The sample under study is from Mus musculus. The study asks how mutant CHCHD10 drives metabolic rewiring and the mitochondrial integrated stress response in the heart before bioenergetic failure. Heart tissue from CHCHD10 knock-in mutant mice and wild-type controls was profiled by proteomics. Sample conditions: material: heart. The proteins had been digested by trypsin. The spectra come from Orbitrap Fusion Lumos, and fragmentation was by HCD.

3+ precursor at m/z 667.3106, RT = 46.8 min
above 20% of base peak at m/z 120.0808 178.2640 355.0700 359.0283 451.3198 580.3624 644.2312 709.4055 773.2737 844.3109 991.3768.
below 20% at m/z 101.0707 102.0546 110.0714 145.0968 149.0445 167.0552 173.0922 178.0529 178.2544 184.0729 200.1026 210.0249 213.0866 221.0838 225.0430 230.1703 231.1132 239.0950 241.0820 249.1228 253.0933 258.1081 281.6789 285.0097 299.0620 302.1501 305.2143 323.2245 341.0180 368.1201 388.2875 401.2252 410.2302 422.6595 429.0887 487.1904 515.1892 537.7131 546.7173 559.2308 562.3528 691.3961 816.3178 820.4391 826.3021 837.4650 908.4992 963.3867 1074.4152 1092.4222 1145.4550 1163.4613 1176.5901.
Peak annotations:
451.3198	y1
844.3109	b7
580.3624	y2
773.2737	b6
709.4055	y3
120.0808	imm(F)
991.3768	b8
644.2312	b5
1074.4152	b9-18
410.2302	y4-18^2
820.4391	y4-17
110.0714	imm(H)
305.2143	tag ion
368.1201	b3
200.1026	internal-AQ
562.3528	y2-18
837.4650	y4
253.0933	b2
515.1892	b4
231.1132	internal-FT-18
816.3178	a7
173.0922	internal-TA
963.3867	a8
281.6789	y2-18^2
102.0546	imm(E)
826.3021	b7-18
691.3961	y3-18
537.7131	b9-18^2
908.4992	y5
546.7173	b9^2
1092.4222	b9
101.0707	imm(Q)
1163.4613	b10
258.1081	internal-QE
145.0968	internal-TA-28
249.1228	internal-FT
1145.4550	b10-18
487.1904	b8-18^2
422.6595	b7^2
Rank 1: HDDFEEAFTAQEEK[TMTpro]
Confidence: 99%
Modifications: a TMTpro tag on K14
Chemical formula: C81[13C]7H127N19[15N]2O32
Calculated monoisotopic mass: 1998.9132 Da
Error: -1.6 ppm
Bond coverage: 12 of 13
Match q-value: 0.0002
Protein match: Spectrin alpha chain, erythrocytic 1 (Spta1, P08032)
Location: 516-529
Organism: Mus musculus
Order not fixed by the main ion series: H1-D2